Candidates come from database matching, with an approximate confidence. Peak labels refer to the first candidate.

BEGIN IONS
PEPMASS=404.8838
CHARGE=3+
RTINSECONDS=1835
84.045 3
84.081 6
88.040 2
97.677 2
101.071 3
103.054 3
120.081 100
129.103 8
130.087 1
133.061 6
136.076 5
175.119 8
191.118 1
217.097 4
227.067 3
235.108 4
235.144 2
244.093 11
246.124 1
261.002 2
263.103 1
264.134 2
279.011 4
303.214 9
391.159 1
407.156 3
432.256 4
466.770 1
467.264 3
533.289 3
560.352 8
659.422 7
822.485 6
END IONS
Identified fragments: 175.12: y1, 303.21: y2, 432.26: y3, 560.35: y4, 659.42: y5, 822.49: y6, 533.29: y8++, 263.10: b2, 391.16: b3, 466.77: y7-H2O++, 467.26: y7-NH3++, 235.11: a2, 244.09: int. DQ, 407.16: int. DQY, 84.05: imm. E-H2O, 84.08: imm. K-NH3, 88.04: imm. D, 101.07: imm. Q, 120.08: imm. F, 136.08: imm. Y
Peptide call: FDQYVKEKR, probability 0.99
Modified residues: none
Molecular formula: C55H85N15O16
Theoretical neutral mass: 1211.6299 Da
Matched intensity: 83%
Bonds covered: 8 of 8
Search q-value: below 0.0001
Species: Leishmania tarentolae
Order taken from the database: none

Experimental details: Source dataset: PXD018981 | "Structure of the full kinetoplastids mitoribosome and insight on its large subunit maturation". The study covers Leishmania tarentolae and Trypanosoma cruzi cruzi. Protein cleavage by trypsin. Spectra were recorded on Q Exactive using HCD fragmentation.